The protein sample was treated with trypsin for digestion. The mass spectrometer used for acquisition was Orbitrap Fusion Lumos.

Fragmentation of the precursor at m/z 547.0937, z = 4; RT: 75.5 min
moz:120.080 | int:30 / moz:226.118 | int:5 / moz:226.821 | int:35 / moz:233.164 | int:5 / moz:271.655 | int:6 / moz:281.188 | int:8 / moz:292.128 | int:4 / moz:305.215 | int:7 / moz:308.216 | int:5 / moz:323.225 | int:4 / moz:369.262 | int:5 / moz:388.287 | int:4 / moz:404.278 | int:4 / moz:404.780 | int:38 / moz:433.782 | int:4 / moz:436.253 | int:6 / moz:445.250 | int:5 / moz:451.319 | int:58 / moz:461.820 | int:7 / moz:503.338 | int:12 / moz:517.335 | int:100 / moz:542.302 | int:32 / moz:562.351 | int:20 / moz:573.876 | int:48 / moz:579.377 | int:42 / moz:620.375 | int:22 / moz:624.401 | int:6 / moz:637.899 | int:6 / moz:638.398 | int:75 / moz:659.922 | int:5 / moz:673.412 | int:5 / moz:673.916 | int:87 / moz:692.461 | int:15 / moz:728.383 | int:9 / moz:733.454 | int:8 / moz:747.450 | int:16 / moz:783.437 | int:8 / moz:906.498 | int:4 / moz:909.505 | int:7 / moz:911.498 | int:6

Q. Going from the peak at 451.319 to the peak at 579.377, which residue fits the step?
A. The residue mass of glutamine (Q) is 128.059, which matches the gap of 128.058.

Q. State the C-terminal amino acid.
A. Lysine, written K.

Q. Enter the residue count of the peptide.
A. It has 11 residues.

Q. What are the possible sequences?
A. {"[TMTpro]-K[TMTpro]APQIEAFLQK[TMTpro]": "99%"}

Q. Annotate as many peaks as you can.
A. y1 = 451.319, y2 = 579.377, y3 = 692.461, b1^2+ = 369.262, b2^2+ = 404.780, b4^2+ = 517.335, b5^2+ = 573.876, b6^2+ = 638.398, b7^2+ = 673.916, b8^2+ = 747.450, y2-NH3 = 562.351, internal-PQ = 226.118, imm(F) = 120.080, tag ion = 305.215
Likely also present: [TMTpro]-MLAYQWPGNVR (3+, m/z 546.96): y4 = 445.250, y5 = 542.302, b3 = 620.375, y6 = 728.383, b4 = 783.437, b5 = 911.498